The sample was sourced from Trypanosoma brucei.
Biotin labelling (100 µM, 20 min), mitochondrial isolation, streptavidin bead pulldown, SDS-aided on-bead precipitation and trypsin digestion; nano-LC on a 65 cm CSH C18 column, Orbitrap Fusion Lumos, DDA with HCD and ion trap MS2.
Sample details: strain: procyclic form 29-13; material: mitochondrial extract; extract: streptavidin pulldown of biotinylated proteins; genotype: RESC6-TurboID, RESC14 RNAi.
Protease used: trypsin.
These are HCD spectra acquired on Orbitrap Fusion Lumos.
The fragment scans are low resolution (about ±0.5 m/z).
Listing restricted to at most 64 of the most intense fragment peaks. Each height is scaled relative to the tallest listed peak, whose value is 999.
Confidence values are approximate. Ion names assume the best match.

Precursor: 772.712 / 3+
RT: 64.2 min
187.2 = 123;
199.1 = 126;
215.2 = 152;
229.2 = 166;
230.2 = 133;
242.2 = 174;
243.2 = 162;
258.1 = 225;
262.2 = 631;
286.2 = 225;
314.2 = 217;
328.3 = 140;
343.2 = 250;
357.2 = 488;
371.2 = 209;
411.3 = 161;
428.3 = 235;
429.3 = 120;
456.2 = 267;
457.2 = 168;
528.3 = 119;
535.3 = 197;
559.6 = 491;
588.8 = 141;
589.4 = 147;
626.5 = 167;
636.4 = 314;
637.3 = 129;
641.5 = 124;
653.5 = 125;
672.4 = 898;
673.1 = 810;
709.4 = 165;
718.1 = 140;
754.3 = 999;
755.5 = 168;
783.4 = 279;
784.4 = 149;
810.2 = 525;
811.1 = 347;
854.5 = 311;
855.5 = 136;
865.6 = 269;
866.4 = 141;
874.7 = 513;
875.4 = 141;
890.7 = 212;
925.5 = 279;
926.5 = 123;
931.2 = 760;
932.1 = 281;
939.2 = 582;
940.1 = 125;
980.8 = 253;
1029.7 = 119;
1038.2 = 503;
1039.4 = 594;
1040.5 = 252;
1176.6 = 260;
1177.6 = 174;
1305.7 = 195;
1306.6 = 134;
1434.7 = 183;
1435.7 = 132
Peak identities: 931.2: y17 2+, 262.2: y2, 1039.4: y10, 810.2: y15 2+, 874.7: y16 2+, 1038.2: y19 2+, 357.2: b4, 636.4: y6, 854.5: y8, 783.4: y7, 925.5: y9, 456.2: b5, 1176.6: y11, 980.8: y18 2+, 1040.5: y10 M+1, 535.3: y5, 1305.7: y12, 1434.7: y13, 1177.6: y11 M+1, 242.2: b3, 784.4: y7 M+1, 588.8: y11 2+, 718.1: y13 2+, 855.5: y8 M+1, 1306.6: y12 M+1, 1435.7: y13 M+1, 637.3: y6 M+1, 653.5: y12 2+, 926.5: y9 M+1
Peptide candidates:
- AGIDVLEALEEHNAAFTGTDSR 99%
Elemental formula: C98H154N28O37 | Calculated monoisotopic mass: 2315.1030 Da | Share of listed intensity explained: 48% | Bonds covered: 15 of 21 | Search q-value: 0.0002 | Protein: ATP-grasp domain-containing protein (Tb03.30P12.620, Q57ZC5)